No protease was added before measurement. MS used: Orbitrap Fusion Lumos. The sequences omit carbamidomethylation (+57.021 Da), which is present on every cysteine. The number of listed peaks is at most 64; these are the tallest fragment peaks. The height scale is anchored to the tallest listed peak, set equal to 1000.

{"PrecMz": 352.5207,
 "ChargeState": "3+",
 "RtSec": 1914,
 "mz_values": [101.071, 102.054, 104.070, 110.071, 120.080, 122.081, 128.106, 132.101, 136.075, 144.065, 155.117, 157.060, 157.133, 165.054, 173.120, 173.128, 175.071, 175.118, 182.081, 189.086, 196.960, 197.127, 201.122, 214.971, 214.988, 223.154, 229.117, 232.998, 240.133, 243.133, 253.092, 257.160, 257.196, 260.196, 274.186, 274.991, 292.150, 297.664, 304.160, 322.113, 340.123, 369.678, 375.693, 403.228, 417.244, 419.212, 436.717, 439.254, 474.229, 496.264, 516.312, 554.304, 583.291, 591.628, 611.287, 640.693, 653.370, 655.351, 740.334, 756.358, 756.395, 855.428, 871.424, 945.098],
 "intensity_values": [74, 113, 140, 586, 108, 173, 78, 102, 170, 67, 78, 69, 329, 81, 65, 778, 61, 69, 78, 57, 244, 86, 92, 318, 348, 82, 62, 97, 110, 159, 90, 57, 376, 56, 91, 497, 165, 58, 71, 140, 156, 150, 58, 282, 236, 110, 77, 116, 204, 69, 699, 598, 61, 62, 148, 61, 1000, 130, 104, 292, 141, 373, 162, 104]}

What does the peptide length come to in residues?
It has 9 residues.

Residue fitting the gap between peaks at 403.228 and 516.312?
The difference is 113.084, which corresponds to leucine or isoleucine (L/I), residue mass 113.084.

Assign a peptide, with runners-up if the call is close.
{"TVSDHIERV": "99%"}

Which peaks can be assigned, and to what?
y2 274.186 | y3 403.228 | y4 516.312 | y5 653.370 | y7 855.428 | b2 201.122 | y2-NH3 257.160 | y6-H2O^2 375.693 | y7-H2O^2 419.212 | a2 173.128 | int SDH-H2O 322.113 | int SDH 340.123 | immonium E 102.054 | immonium H 110.071

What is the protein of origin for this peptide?
Phosphorylase b kinase regulatory subunit beta (PHKB, Q93100, Homo sapiens), residues 761 to 769.

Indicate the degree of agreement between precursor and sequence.
Against the calculated m/z of 352.5209, the error is -0.4 ppm.

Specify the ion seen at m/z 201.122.
That peak, m/z 201.122, is b2: the first 2 residues (TV), charge 1+.

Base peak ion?
Identity of m/z 653.370: y5 - the last 5 residues (HIERV), charge 1+.